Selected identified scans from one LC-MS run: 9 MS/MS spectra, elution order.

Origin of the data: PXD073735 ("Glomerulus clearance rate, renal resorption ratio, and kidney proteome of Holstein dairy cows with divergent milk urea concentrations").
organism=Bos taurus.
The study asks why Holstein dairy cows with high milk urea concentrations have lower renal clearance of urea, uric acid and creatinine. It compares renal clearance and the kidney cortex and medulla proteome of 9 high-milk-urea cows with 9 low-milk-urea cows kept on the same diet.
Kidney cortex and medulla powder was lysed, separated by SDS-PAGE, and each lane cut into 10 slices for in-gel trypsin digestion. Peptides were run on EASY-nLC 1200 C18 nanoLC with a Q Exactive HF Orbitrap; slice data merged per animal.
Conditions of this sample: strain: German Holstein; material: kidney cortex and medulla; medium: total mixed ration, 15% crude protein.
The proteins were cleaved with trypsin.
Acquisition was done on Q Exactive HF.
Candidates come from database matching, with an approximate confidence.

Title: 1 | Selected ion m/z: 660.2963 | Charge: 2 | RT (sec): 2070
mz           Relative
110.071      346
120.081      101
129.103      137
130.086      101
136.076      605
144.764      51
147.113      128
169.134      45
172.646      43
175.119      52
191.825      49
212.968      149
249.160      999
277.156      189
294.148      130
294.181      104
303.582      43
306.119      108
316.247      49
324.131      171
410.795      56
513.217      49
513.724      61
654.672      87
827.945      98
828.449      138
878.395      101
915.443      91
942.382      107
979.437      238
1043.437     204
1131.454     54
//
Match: YITGTDM[+15.9949]LDM[+15.9949]K
Confidence: highly likely
Mods: oxidation on M7 and oxidation on M10
Elemental formula: C55H90N12O21S2
Bond coverage: 4 of 10
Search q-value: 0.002
Order not fixed by the main ion series: Y1-I2, G4-D9
Peak labels: 147.113 -> y1, 294.148 -> y2, 942.382 -> y8, 1043.437 -> y9, 277.156 -> b2, 129.103 -> y1-18, 130.086 -> y1-17, 878.395 -> y8-64, 979.437 -> y9-64, 513.217 -> y9-18^2, 249.160 -> a2, 136.076 -> imm. Y

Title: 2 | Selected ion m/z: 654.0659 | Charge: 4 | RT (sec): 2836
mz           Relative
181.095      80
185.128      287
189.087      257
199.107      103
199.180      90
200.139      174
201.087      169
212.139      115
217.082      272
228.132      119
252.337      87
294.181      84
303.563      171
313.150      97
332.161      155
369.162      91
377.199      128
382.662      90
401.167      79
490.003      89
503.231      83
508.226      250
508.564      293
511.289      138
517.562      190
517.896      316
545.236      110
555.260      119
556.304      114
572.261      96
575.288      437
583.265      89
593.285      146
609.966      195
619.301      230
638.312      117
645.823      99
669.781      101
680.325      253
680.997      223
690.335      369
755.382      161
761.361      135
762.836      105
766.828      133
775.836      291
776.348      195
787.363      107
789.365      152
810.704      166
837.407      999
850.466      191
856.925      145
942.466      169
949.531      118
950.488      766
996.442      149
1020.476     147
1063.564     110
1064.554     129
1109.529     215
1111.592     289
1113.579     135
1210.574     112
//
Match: AIM[+15.9949]KDPDDHTVC[+71.0371]HLLFANQTEK
Confidence: highly likely
Mods: oxidation on M3 and propionamide on C12
Elemental formula: C112H177N31O37S2
Bond coverage: 10 of 21
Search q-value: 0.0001
Order not fixed by the main ion series: A1-I2, K4-D5, P6-D7, D8-H13, N18-Q19, T20-K22
Peak labels: 377.199 -> y3, 619.301 -> y5, 690.335 -> y6, 837.407 -> y7, 950.488 -> y8, 1063.564 -> y9, 680.325 -> y17^3, 761.361 -> y19^3, 185.128 -> b2, 332.161 -> b3, 575.288 -> b5, 787.363 -> b7, 775.836 -> b13^2, 517.562 -> b13^3, 555.260 -> b14^3, 511.289 -> b5-64, 766.828 -> b13-18^2, 517.896 -> b13^3 13C

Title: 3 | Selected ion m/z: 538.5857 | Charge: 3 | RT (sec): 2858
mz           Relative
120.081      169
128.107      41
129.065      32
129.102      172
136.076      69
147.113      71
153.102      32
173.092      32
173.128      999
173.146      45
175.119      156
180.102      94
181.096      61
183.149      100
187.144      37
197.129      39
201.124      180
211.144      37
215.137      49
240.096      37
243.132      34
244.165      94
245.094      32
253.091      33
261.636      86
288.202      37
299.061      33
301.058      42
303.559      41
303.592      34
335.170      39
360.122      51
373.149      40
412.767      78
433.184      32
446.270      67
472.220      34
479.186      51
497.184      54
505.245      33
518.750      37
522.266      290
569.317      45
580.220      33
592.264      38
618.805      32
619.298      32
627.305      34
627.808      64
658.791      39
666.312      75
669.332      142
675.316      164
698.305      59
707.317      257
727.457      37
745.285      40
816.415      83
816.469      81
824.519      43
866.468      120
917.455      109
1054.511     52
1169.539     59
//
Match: TVPM[+15.9949]DHTFFPSYR
Confidence: almost certain
Mods: oxidation on M4
Elemental formula: C74H104N18O21S
Bond coverage: 9 of 12
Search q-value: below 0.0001
Order not fixed by the main ion series: T1-V2, P10-Y12
Peak labels: 175.119 -> y1, 522.266 -> y4, 261.636 -> y4^2, 669.332 -> y5, 335.170 -> y5^2, 816.415 -> y6, 917.455 -> y7, 1054.511 -> y8, 1169.539 -> y9, 658.791 -> y10^2, 707.317 -> y11^2, 201.124 -> b2, 505.245 -> y4-17, 518.750 -> y8-18^2, 675.316 -> y11-64^2, 698.305 -> y11-18^2, 173.128 -> a2, 197.129 -> internal VP, 245.094 -> internal PM[+15.9949], 360.122 -> internal PM[+15.9949]D, 497.184 -> internal PM[+15.9949]DH, 120.081 -> imm. F, 136.076 -> imm. Y

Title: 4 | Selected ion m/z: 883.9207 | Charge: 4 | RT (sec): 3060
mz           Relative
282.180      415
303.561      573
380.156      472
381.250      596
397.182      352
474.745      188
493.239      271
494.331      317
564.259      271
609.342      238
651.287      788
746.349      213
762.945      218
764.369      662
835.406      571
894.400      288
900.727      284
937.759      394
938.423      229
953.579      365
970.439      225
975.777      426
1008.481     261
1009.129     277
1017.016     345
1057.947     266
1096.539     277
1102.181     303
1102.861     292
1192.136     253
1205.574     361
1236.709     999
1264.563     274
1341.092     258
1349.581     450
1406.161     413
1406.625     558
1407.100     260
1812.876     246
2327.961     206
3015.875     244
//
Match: NNPAIVIIGNNGQIHYDHQNDGANQALSSC[+71.0371]QR
Confidence: highly likely
Mods: propionamide on C30
Elemental formula: C146H230N50O51S
Bond coverage: 12 of 31
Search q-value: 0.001
Order not fixed by the main ion series: P3-A4, G9-I14, H15-D21, G22-Q25, S29-R32
Peak labels: 564.259 -> y4, 651.287 -> y5, 764.369 -> y6, 835.406 -> y7, 1205.574 -> y11, 1057.947 -> y18^2, 1349.581 -> y24^2, 1406.161 -> y25^2, 937.759 -> y25^3, 1008.481 -> y27^3, 1102.181 -> y30^3, 397.182 -> b4, 609.342 -> b6, 746.349 -> y6-18, 1341.092 -> y24-17^2, 380.156 -> b4-17, 493.239 -> b5-17, 282.180 -> internal PAI, 381.250 -> internal PAIV, 494.331 -> internal PAIVI

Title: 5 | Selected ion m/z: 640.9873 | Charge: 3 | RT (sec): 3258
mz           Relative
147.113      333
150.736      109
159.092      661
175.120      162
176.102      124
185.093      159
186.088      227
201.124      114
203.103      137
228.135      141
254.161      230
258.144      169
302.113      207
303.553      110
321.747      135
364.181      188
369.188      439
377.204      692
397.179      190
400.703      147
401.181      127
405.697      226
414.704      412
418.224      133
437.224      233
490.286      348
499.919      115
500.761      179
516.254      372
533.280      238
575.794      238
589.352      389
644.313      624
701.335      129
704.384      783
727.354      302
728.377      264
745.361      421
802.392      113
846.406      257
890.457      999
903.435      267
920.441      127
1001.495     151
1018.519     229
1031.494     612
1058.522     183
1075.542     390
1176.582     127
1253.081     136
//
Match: RPDFQTTGQWDVITEK
Confidence: almost certain
Mods: none
Elemental formula: C85H129N23O28
Bond coverage: 13 of 15
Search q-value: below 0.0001
Order not fixed by the main ion series: R1-P2, T14-E15
Peak labels: 147.113 -> y1, 377.204 -> y3, 490.286 -> y4, 589.352 -> y5, 704.384 -> y6, 890.457 -> y7, 1018.519 -> y8, 1075.542 -> y9, 1176.582 -> y10, 254.161 -> b2, 369.188 -> b3, 516.254 -> b4, 644.313 -> b5, 745.361 -> b6, 846.406 -> b7, 903.435 -> b8, 1031.494 -> b9, 258.144 -> y2-18, 437.224 -> y7-17^2, 1001.495 -> y8-17, 500.761 -> y8-18^2, 1058.522 -> y9-17, 727.354 -> b6-18, 364.181 -> b6-18^2, 414.704 -> b7-18^2, 185.093 -> internal TT-18, 186.088 -> internal GQ, 203.103 -> internal TT, 302.113 -> internal WD, 401.181 -> internal WDV, 159.092 -> imm. W

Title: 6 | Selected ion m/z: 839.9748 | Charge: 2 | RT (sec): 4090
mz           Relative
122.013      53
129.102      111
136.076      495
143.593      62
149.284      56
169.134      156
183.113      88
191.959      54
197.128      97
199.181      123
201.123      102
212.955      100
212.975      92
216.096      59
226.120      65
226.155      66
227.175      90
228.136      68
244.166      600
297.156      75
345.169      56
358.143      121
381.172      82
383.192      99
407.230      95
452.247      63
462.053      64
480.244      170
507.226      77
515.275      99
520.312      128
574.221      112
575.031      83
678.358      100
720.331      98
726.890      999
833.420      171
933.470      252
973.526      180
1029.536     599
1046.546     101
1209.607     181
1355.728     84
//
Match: ILPPGEVPLQDIYPK
Confidence: highly likely
Mods: none
Elemental formula: C80H127N17O22
Bond coverage: 6 of 14
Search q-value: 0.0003
Order not fixed by the main ion series: P4-V7, P8-D11, P14-K15
Peak labels: 244.166 -> y2, 407.230 -> y3, 520.312 -> y4, 973.526 -> y8, 1355.728 -> y12, 678.358 -> y12^2, 726.890 -> y13^2, 227.175 -> b2, 129.102 -> y1-18, 226.155 -> y2-18, 199.181 -> a2, 169.134 -> internal VP-28, 197.128 -> internal VP, 383.192 -> internal PGEV, 480.244 -> internal PPGEV, 136.076 -> imm. Y
Another precursor seems to contribute: EVM[+15.9949]DTWTNQM[+15.9949]GYPVLNVDNMK, charge 3, m/z 839.71; its peaks: 507.226 -> y4, 720.331 -> y6, 833.420 -> y7, 1029.536 -> y9

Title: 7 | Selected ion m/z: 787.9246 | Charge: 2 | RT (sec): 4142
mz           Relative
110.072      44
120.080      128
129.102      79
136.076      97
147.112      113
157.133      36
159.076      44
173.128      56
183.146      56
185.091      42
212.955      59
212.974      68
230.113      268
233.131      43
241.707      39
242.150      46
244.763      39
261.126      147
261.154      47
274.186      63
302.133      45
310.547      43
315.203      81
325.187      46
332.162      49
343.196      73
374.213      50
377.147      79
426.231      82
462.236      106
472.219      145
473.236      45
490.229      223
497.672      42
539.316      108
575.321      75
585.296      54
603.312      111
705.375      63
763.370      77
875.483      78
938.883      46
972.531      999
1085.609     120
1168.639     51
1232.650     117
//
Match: TGAIM[+15.9949]IPGISQLTEK
Confidence: almost certain
Mods: oxidation on M5
Elemental formula: C68H119N17O23S
Bond coverage: 8 of 14
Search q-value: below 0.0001
Order not fixed by the main ion series: T1-G2, G8-I9, S10-E14
Peak labels: 147.112 -> y1, 705.375 -> y6, 875.483 -> y8, 972.531 -> y9, 1085.609 -> y10, 1232.650 -> y11, 159.076 -> b2, 230.113 -> b3, 343.196 -> b4, 490.229 -> b5, 603.312 -> b6, 129.102 -> y1-18, 325.187 -> b4-18, 426.231 -> b5-64, 472.219 -> b5-18, 539.316 -> b6-64, 315.203 -> a4, 462.236 -> a5, 575.321 -> a6, 233.131 -> internal IM[+15.9949]-28, 242.150 -> internal QL, 261.126 -> internal IM[+15.9949], 332.162 -> internal AIM[+15.9949]

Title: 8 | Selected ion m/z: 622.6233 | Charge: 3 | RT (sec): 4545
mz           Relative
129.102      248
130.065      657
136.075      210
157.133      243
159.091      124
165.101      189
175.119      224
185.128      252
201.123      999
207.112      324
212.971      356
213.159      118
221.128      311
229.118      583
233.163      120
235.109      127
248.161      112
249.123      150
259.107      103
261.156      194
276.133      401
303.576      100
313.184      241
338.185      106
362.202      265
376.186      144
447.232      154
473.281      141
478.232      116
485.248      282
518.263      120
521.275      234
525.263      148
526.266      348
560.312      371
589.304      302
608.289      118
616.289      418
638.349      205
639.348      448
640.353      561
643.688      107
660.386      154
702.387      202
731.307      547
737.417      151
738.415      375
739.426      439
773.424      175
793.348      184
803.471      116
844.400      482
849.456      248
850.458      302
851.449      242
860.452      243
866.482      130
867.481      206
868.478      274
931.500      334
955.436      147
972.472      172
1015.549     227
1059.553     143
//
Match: SFKDEWTQLDMFYR
Confidence: almost certain
Mods: none
Elemental formula: C86H120N20O25S
Bond coverage: 10 of 13
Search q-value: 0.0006
Order not fixed by the main ion series: S1-F2, K3-D4, E5-W6
Peak labels: 175.119 -> y1, 338.185 -> y2, 485.248 -> y3, 616.289 -> y4, 731.307 -> y5, 844.400 -> y6, 972.472 -> y7, 235.109 -> b2, 478.232 -> b4, 793.348 -> b6, 955.436 -> y7-17, 207.112 -> a2, 136.075 -> imm. Y, 159.091 -> imm. W

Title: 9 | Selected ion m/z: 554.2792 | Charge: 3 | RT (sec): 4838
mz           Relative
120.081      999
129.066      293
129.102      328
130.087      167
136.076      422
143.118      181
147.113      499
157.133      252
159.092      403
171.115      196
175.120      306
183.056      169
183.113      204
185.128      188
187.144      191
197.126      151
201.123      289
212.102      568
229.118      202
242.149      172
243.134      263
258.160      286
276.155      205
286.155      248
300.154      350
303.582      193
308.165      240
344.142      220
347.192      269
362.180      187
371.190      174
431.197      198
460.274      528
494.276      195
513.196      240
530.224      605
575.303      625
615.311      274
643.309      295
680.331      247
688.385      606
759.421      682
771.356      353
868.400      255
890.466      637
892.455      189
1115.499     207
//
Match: WVEDIQMAIDLAEK
Confidence: almost certain
Mods: none
Elemental formula: C74H117N17O24S
Bond coverage: 11 of 13
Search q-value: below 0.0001
Order not fixed by the main ion series: W1-V2, E3-D4
Peak labels: 147.113 -> y1, 276.155 -> y2, 347.192 -> y3, 460.274 -> y4, 575.303 -> y5, 688.385 -> y6, 759.421 -> y7, 890.466 -> y8, 286.155 -> b2, 530.224 -> b4, 643.309 -> b5, 129.102 -> y1-18, 130.087 -> y1-17, 615.311 -> y11-17^2, 258.160 -> a2, 157.133 -> internal AI-28, 185.128 -> internal AI, 201.123 -> internal VE-28, 229.118 -> internal VE, 242.149 -> internal IQ, 300.154 -> internal AID, 344.142 -> internal VED, 431.197 -> internal MAID, 159.092 -> imm. W